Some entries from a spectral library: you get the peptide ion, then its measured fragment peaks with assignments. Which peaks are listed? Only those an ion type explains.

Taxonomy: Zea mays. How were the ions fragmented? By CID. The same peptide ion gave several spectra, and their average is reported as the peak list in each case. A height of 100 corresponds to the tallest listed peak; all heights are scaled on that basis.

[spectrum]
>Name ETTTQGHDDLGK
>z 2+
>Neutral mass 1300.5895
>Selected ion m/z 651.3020
Peak m/z | I(rel) | label
1155.477 | 4 | b11
1137.467 | 4 | b11-18
1098.458 | 7 | b10
1080.446 | 6 | b10-18
1071.494 | 13 | y10
1053.470 | 2 | y10-18
970.447 | 16 | y9
967.362 | 11 | b9-18
952.434 | 3 | y9-18
870.348 | 4 | b8
869.399 | 18 | y8
852.373 | 12 | y8-17
851.389 | 4 | y8-18
741.342 | 46 | y7
737.311 | 3 | b7-18
723.329 | 3 | y7-18
684.321 | 11 | y6
642.289 | 100 | p-18^2
600.254 | 2 | b6-18
586.773 | 10 | y11^2
547.264 | 10 | y5
543.233 | 2 | b5-18
536.249 | 15 | y10^2
527.244 | 4 | y10-18^2
485.725 | 8 | y9^2
435.202 | 3 | y8^2
432.238 | 6 | y4
432.202 | 2 | TTTQ internal
426.690 | 2 | y8-17^2
425.135 | 3 | GHDD internal
415.176 | 7 | b4-18
317.212 | 10 | y3
314.129 | 6 | b3-18
204.131 | 4 | y2
Reliability: 0.99

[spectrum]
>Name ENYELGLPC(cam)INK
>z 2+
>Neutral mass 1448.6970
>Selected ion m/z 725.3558
Peak m/z | I(rel) | label
1206.603 | 11 | y10
1043.544 | 24 | y9
1025.532 | 5 | y9-18
914.500 | 52 | y8
819.376 | 10 | b7
802.354 | 8 | b7-17
801.417 | 90 | y7
801.363 | 6 | b7-18
791.381 | 5 | a7
744.398 | 18 | y6
716.839 | 9 | p-17^2
706.293 | 11 | b6
689.278 | 12 | b6-18 isotope
688.284 | 14 | b6-18
649.275 | 11 | b5
631.313 | 100 | y5
631.261 | 8 | b5-18
621.278 | 7 | a5
614.290 | 6 | y5-17
536.190 | 22 | b4
534.259 | 6 | y4
518.180 | 23 | b4-18
485.210 | 6 | PC(cam)IN internal
407.150 | 15 | b3
406.191 | 5 | YEL internal
389.138 | 14 | b3-18
374.234 | 6 | y3
293.108 | 9 | YE internal
261.150 | 6 | y2
244.089 | 10 | b2
Reliability: 0.99

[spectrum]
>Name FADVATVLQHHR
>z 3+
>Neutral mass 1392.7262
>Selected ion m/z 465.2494
Peak m/z | I(rel) | label
961.522 | 54 | y8
943.499 | 9 | y8-18
890.484 | 52 | y7
873.458 | 14 | y7-17
789.435 | 30 | y6
772.407 | 8 | y6-17
690.367 | 100 | y5
673.336 | 5 | y5-17
623.830 | 43 | y11^2
615.324 | 10 | y11-17^2
614.826 | 7 | y11-18^2
588.309 | 47 | y10^2
579.304 | 19 | y10-18^2
577.287 | 60 | y4
560.256 | 6 | y4-17
530.794 | 18 | y9^2
481.263 | 28 | y8^2
472.256 | 9 | y8-18^2
449.232 | 27 | y3
387.182 | 7 | DVAT internal
334.138 | 19 | b3
312.172 | 14 | y2
Reliability: 0.99